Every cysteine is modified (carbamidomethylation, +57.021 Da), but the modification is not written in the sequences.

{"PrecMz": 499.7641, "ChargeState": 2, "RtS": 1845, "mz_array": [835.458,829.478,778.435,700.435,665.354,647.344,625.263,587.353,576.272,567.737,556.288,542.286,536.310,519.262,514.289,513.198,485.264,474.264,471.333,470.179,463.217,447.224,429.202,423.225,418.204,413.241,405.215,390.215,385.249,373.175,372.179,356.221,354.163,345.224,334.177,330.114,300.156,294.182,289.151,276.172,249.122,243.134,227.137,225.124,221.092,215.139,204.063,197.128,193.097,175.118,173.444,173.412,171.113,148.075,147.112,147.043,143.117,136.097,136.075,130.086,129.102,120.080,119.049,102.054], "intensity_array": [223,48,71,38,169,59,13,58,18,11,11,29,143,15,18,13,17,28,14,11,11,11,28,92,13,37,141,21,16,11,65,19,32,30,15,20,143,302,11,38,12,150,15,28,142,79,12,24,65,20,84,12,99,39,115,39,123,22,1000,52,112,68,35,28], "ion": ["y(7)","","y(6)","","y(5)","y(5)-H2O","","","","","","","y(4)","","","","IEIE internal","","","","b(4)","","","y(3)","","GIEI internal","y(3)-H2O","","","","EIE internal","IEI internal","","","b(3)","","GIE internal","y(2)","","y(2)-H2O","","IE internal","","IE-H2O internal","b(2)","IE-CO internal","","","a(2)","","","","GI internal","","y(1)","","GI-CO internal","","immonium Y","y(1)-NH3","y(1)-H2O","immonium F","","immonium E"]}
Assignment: YGIEIEFK
Chance of being right: 0.99
Formula: C48H71N9O14
Error: +1.6 ppm
Bonds covered: 7 of 7
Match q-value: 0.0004
From protein: CinA-like protein (FN1929, Q8RHR9)
Position in protein: 32-39
Measured neutral mass: 997.514 Da
Order not fixed by the main ion series: none

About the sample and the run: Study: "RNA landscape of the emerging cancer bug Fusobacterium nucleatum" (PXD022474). Taxonomy: Fusobacterium nucleatum subsp. nucleatum ATCC 23726. Recorded for this sample: strain: ATCC 23726. Digestion: trypsin. Spectra were recorded on Orbitrap Fusion using HCD fragmentation.